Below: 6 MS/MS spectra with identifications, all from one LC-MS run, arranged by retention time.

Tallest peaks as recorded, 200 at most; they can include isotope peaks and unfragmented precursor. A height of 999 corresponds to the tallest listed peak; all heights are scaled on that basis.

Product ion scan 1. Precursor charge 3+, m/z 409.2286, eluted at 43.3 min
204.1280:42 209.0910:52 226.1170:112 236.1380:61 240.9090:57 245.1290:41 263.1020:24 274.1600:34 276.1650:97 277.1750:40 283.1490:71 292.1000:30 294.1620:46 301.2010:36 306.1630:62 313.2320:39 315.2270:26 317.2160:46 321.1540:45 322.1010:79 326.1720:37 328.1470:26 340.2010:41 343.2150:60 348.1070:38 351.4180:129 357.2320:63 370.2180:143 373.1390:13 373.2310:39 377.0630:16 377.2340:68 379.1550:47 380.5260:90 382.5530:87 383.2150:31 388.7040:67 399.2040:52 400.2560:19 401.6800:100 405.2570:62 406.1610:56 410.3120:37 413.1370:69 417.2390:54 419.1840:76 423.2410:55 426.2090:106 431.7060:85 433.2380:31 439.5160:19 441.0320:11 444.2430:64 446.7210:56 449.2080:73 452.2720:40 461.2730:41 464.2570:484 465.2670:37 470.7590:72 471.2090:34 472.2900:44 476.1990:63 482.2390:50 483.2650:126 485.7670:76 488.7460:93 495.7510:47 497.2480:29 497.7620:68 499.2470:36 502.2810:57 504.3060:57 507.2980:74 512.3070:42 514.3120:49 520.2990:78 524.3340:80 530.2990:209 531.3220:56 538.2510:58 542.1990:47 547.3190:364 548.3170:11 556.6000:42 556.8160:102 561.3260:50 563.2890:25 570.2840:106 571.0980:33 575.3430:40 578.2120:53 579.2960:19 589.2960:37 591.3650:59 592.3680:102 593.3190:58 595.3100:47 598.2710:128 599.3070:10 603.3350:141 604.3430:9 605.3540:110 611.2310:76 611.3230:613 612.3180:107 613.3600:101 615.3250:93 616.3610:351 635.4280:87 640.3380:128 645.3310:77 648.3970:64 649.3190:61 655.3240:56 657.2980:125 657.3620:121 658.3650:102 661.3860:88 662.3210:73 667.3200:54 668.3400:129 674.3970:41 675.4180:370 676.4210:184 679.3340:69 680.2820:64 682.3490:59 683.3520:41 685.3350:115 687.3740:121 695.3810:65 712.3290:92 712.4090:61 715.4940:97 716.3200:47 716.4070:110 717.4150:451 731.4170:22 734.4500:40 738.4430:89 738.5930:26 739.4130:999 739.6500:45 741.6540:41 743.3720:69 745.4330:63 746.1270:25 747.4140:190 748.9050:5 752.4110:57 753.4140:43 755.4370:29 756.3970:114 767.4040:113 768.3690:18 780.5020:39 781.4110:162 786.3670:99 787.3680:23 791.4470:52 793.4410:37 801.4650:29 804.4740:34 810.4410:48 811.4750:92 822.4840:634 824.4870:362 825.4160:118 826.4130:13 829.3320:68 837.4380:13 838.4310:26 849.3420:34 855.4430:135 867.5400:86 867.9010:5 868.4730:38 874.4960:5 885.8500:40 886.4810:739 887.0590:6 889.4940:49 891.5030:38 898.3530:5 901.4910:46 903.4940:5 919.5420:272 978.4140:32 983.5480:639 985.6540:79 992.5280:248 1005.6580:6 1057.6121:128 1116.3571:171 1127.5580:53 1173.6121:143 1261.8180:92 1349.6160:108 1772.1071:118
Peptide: NKPFKFM[+15.9949]LGK
Est. probability: 99%
Chemical formula: C58H92N14O13S
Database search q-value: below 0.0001
Annotation: y6 at 739.41, y7 at 886.48, y8 at 983.55, y7-CH4SO at 822.48, y5 at 611.32, y4 at 464.26, y6-CH4SO at 675.42, y8-CH4SO at 919.54, y6-CH4SO isotope at 676.42, y6++ at 370.22, b2-NH3 at 226.12, y5++ at 306.16, b7-NH3++ at 446.72, int FKF at 423.24, y3 at 317.22, b3 at 340.20, y4-CH4SO at 400.26

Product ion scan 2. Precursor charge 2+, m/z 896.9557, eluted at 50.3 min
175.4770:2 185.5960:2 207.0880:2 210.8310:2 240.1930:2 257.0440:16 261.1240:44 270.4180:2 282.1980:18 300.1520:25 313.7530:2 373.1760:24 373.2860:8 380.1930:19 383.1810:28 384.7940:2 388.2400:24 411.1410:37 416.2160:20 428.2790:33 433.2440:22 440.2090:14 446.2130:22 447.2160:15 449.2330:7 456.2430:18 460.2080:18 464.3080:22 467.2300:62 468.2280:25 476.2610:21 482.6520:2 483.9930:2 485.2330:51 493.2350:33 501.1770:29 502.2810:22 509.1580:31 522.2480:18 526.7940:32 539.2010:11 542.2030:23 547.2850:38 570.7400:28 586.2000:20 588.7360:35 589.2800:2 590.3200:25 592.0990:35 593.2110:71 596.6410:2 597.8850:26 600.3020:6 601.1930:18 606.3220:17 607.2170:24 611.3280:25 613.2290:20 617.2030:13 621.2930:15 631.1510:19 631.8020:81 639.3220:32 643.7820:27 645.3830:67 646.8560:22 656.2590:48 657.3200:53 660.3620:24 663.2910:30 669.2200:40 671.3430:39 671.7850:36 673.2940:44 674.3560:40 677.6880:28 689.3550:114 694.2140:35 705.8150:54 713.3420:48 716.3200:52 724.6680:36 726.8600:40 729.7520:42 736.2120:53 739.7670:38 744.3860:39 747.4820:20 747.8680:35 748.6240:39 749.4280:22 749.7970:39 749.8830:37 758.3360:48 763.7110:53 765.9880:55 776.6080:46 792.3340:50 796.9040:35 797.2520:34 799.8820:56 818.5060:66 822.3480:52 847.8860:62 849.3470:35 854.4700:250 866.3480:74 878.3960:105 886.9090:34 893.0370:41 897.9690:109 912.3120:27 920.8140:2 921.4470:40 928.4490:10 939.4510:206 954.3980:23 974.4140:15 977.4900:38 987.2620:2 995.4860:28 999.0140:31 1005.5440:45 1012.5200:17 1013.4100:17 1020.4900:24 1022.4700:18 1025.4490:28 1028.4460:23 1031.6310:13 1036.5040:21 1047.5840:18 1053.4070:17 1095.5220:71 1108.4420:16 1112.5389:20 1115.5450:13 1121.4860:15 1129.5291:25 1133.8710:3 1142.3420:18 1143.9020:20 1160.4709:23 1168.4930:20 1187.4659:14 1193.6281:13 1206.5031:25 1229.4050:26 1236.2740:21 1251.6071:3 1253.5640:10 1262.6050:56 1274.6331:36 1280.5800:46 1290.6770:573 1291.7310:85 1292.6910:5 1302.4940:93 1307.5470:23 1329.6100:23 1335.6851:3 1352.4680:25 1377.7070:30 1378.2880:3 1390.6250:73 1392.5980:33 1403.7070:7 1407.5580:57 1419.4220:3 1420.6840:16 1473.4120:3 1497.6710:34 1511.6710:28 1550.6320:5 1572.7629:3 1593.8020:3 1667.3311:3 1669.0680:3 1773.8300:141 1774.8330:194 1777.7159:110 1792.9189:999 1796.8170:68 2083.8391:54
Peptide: SLGSASPGPGQPPLSSPTR
Est. probability: 90%
Chemical formula: C76H125N23O27
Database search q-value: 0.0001
Annotation: p at 1792.92, y13 at 1290.68, y8 at 854.47, b11 at 939.45, y14++ at 689.36, b8 at 657.32, b6-H2O at 485.23, b11-H2O at 921.45, y5 at 547.29, y17++ at 796.90, y14 at 1377.71, y6 at 660.36, b12 at 1036.50, b5 at 416.22, int PGQP at 380.19, b13-H2O at 1115.55, y12 at 1193.63, b7 at 600.30

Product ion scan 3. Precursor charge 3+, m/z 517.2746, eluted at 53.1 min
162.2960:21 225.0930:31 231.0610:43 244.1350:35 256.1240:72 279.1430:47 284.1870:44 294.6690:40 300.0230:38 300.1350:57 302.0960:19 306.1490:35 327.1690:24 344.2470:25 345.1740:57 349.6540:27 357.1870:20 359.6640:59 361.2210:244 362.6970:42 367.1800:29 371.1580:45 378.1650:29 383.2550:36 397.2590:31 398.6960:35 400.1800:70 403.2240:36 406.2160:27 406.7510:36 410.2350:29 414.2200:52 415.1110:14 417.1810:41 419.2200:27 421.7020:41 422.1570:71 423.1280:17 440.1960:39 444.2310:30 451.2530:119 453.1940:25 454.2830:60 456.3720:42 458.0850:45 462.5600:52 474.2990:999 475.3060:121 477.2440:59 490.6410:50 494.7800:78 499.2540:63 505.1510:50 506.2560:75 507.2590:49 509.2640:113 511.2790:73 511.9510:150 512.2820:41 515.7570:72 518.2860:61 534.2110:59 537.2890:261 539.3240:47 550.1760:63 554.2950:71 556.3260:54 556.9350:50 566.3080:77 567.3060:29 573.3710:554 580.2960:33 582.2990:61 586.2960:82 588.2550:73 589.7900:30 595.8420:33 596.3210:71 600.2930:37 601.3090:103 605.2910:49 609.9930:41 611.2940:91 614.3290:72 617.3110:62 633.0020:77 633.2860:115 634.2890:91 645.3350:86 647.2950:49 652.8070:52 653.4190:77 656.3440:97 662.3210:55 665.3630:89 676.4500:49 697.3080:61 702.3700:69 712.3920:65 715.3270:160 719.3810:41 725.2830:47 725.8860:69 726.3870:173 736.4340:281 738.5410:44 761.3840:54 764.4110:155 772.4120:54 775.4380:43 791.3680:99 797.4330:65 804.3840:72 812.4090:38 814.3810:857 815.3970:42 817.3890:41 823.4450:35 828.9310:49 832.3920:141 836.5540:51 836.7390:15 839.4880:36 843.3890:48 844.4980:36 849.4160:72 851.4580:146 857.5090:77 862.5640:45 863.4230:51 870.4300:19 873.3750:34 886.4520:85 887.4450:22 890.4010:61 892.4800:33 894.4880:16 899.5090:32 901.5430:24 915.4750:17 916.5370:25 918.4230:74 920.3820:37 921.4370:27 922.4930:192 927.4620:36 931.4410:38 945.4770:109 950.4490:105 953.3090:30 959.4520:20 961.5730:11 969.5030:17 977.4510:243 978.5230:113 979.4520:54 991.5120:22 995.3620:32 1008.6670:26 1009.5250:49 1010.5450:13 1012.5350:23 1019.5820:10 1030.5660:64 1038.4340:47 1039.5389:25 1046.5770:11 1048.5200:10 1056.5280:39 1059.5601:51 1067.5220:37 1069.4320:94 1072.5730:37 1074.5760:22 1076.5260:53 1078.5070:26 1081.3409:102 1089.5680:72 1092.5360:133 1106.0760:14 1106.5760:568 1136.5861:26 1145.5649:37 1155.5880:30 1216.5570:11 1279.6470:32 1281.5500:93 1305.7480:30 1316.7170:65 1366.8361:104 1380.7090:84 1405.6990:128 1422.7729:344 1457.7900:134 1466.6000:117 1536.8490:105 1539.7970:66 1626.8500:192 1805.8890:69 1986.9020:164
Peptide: VSEKPSADYVLSVR
Est. probability: 99%
Chemical formula: C68H112N18O23
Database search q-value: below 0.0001
Annotation: y4 at 474.30, b8 at 814.38, y10 at 1106.58, y5 at 573.37, y6 at 736.43, y3 at 361.22, b9 at 977.45, y8 at 922.49, y7 at 851.46, y4 isotope at 475.31, int PSADYV at 633.29, b6-NH3 at 611.29, int PSADYV isotope at 634.29, b11-H2O++ at 586.30, p-H2O+++ at 511.28, y10-NH3 at 1089.57, y13++ at 725.89, int SEK at 345.17, b10 at 1076.53, y9 at 1009.53, b8-H2O++ at 398.70, b6-NH3++ at 306.15, int DYV at 378.17, y9-H2O at 991.51, b9-H2O at 959.45, a10 at 1048.52

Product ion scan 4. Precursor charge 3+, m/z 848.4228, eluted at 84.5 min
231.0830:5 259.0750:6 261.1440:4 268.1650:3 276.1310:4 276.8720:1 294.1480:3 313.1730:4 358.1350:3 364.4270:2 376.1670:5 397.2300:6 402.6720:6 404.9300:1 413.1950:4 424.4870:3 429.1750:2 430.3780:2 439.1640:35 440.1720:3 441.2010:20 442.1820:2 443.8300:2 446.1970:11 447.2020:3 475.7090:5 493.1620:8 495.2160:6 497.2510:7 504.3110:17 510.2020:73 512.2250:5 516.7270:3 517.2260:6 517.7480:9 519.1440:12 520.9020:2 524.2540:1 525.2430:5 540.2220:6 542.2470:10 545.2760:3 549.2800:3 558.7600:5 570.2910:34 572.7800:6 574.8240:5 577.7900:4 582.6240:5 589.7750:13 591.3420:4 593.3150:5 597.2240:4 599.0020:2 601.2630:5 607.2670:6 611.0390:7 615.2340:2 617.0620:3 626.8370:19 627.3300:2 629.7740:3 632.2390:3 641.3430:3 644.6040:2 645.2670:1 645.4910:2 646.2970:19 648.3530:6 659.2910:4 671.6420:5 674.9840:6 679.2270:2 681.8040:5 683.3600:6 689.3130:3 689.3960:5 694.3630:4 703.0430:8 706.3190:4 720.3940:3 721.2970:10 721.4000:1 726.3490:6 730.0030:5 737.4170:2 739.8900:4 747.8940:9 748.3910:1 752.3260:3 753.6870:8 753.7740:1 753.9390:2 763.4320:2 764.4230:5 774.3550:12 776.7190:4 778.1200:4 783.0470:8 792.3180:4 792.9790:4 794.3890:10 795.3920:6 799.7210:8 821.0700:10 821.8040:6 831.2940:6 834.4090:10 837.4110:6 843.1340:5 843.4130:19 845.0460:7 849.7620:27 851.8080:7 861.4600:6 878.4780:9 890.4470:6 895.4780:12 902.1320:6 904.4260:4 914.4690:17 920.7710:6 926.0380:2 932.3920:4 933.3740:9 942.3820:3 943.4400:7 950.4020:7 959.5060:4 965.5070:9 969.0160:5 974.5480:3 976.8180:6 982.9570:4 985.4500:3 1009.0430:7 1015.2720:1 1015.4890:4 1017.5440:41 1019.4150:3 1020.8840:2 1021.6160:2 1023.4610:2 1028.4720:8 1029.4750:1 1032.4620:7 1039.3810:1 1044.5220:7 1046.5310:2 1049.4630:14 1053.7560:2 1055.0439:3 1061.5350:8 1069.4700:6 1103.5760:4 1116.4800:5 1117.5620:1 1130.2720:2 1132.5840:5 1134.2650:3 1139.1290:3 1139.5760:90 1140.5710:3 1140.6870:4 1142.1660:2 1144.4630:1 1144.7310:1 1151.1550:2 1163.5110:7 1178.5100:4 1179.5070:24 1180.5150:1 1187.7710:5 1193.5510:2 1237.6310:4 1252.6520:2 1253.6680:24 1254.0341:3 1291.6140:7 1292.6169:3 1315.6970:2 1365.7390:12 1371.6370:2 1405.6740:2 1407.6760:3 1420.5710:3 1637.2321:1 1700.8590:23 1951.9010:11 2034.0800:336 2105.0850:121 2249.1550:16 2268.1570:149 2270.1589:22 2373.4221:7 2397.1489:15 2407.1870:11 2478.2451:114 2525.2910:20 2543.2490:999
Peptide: M[+15.9949]QYAPNTQVEILPQGHESPIFK
Est. probability: 90%
Chemical formula: C114H175N29O35S
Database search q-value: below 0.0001
Annotation: p at 2543.25, y18 at 2034.08, y20 at 2268.16, y19 at 2105.09, y10 at 1139.58, b4 at 510.20, y18++ at 1017.54, b3 at 439.16, y10++ at 570.29, y11++ at 626.84, y4 at 504.31, y8 at 914.47, b21 at 2397.15, b9 at 1049.46, y12 at 1365.74, b6 at 721.30, y13++ at 747.89, b8-NH3 at 933.37, b8 at 950.40, b11 at 1291.61, y19-NH3++ at 1044.52, y15++ at 861.46, b2-NH3 at 259.08, y17++ at 969.02, b8-H2O at 932.39, b10 at 1178.51, y5 at 591.34, b11 isotope at 1292.62, y6 at 720.39, y10 isotope at 1140.57, y11 at 1252.65, y13++ isotope at 748.39, y6 isotope at 721.40

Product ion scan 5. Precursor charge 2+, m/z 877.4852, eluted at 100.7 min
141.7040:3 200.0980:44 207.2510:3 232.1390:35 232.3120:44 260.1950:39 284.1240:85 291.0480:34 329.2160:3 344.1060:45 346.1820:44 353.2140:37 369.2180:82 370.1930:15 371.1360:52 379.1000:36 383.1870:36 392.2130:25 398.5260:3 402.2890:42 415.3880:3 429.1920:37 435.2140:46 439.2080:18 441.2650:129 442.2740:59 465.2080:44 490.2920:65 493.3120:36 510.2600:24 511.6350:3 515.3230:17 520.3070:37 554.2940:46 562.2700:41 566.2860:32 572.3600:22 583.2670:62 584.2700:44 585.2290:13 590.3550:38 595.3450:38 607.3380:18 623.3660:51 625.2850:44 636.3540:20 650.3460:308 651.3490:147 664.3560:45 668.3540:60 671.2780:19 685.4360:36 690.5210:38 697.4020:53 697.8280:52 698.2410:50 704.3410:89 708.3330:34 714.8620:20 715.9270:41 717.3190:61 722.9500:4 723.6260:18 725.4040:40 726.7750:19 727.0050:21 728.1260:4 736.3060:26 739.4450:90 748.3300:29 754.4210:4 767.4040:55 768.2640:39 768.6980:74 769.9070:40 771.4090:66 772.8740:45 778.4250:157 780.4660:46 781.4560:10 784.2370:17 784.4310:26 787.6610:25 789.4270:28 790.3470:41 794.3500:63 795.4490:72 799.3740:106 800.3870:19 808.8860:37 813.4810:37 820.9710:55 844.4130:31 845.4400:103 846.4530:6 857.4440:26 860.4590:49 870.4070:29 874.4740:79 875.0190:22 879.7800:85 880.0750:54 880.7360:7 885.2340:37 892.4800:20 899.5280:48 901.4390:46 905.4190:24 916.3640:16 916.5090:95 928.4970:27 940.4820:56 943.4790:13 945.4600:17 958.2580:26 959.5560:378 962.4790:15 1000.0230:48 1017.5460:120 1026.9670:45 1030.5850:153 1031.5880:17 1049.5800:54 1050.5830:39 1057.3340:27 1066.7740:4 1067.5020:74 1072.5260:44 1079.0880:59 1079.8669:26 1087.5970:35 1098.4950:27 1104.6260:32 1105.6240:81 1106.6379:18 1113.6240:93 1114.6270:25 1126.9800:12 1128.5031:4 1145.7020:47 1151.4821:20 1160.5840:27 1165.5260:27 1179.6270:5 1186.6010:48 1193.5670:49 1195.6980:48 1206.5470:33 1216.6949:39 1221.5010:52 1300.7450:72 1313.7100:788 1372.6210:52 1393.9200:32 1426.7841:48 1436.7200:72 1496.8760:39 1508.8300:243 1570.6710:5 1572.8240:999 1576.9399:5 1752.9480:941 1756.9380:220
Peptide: LVLDPGEAPLVPVYSGK
Est. probability: 90%
Chemical formula: C82H132N18O24
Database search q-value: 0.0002
Annotation: y13 at 1313.71, y9 at 959.56, y6 at 650.35, y10 at 1030.59, y6 isotope at 651.35, b4 at 441.27, int PGE at 284.12, b9-H2O at 874.47, b13 at 1300.75, y15++ at 771.41, b6 at 595.35, b5-H2O at 520.31, b11 at 1104.63, y14++ at 714.86, b9 at 892.48, y10 isotope at 1031.59

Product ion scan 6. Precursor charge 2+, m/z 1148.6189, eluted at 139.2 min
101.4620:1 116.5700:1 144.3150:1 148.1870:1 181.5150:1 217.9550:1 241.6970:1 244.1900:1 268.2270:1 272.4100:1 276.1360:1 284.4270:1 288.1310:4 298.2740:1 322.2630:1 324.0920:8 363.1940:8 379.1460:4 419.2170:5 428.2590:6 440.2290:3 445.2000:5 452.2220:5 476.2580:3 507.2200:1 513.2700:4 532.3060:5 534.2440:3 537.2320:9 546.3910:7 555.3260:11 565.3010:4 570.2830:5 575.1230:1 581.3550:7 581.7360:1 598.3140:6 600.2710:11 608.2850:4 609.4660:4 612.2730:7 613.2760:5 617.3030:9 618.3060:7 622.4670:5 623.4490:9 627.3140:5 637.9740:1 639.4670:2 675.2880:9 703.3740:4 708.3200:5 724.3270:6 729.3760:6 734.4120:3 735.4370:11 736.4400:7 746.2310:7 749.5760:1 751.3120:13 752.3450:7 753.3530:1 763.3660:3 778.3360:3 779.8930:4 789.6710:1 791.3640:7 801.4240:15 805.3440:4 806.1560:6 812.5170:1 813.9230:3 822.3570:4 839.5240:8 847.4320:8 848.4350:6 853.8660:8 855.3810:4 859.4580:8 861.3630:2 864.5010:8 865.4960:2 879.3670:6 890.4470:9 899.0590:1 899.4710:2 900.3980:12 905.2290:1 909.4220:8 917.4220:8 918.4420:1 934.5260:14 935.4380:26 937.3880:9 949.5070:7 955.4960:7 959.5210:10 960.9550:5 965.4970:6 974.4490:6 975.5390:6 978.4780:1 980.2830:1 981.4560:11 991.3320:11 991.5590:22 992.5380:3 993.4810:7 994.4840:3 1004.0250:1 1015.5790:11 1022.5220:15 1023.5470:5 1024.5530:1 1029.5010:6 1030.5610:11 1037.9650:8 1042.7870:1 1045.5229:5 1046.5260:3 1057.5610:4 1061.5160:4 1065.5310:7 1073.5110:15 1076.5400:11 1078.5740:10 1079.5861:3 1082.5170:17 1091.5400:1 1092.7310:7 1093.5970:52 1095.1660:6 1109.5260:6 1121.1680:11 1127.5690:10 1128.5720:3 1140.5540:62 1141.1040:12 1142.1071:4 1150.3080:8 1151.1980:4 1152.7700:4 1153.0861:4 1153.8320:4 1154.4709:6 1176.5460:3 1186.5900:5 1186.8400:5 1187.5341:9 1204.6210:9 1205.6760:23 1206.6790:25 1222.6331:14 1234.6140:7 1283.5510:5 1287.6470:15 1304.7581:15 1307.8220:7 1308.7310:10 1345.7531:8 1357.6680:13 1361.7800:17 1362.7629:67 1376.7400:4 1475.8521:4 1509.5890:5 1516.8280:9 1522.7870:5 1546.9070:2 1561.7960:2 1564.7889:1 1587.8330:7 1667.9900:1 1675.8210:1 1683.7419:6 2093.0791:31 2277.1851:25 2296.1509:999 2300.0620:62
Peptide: GFSSGTVDALGVLTGAQLFSLQK
Est. probability: 90%
Chemical formula: C103H166N26O33
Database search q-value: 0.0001
Annotation: b10 at 935.44, y11 isotope at 1206.68, y11 at 1205.68, y9 at 991.56, y13 at 1361.78, b12-H2O at 1073.51, b14-H2O at 1287.65, y12 at 1304.76, y8 at 934.53, b8 at 751.31, y6 at 735.44, y19++ at 959.52, b6 at 537.23, b13 at 1204.62, b10-H2O at 917.42, y6 isotope at 736.44, b11-H2O at 974.45, b13-H2O at 1186.59, b9 at 822.36, b17 at 1561.80, b12 at 1091.54

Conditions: Organism of origin: Homo sapiens. The proteins had been digested by trypsin. Mass spectrometer used: timsTOF Pro 2.